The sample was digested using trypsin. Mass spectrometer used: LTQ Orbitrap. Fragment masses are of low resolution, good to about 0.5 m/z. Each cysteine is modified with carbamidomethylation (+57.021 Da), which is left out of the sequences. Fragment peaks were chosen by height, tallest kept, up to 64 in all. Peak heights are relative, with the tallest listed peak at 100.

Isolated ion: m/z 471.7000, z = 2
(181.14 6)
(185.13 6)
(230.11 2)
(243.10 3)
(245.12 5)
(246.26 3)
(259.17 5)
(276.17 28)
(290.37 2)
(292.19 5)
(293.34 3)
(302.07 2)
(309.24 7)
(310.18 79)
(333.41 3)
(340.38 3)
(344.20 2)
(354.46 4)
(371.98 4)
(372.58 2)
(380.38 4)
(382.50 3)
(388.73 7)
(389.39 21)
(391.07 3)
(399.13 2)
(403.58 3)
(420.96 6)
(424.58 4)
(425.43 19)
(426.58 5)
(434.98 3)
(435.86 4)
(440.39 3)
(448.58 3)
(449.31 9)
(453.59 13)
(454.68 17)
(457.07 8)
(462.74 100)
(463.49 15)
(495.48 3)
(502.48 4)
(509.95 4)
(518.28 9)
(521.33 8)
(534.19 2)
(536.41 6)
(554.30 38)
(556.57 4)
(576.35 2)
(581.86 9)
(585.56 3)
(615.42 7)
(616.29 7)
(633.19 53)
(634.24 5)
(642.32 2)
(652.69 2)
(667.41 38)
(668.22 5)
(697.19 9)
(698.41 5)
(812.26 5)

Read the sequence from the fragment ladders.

The precursor appears at m/z 471.7000 with charge 2+; its neutral mass is 941.385 Da.

y ions read from the C-terminal end; the starting point is water plus a proton (19.018):
y 181.14: +162.12 = a stretch that the mass alone does not identify
y 310.18: +129.04 = E
y 425.43: +115.25 = D
y 554.30: +128.87 = E
y 667.41: +113.11 = L/I
From: last y ion; to: whole peptide (MH+); difference: 274.98 = possibly C(+57.02) + D, or F + K/Q, or K/Q + M(+15.99) (order not shown)

Reading the b ions from the N-terminus, with a proton (1.007) as the start:
b2 276.17: +275.16 = possibly C(+57.02) + D, or F + K/Q, or K/Q + M(+15.99) (order not shown)
b3 389.39: +113.22 = L/I
b4 518.28: +128.89 = E
b5 633.19: +114.91 = D
What is left from the last b ion to MH+ less water: 291.19 = possibly C(+57.02) + M, or K/Q + Y (order not shown)

These singly charged ions give only part of the sequence: [275.16 Da]LEDE[162.12 Da]. Read L as L or I.

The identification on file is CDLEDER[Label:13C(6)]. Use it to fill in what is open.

275.16 Da is C[Carbamidomethyl]D, whose residues add up to 275.058.
162.12 Da is R[Label:13C(6)], whose residues add up to 162.121.
The whole peptide comes to 941.386 Da, against 941.385 measured.

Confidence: high, 99%
Fragment matches:
181.14,y1
276.17,b2
292.19,y2-H2O
310.18,y2
389.39,b3
425.43,y3
426.58,y3 13C
462.74,precursor-H2O++
518.28,b4
554.30,y4
633.19,b5
634.24,b5 13C
667.41,y5
668.22,y5 13C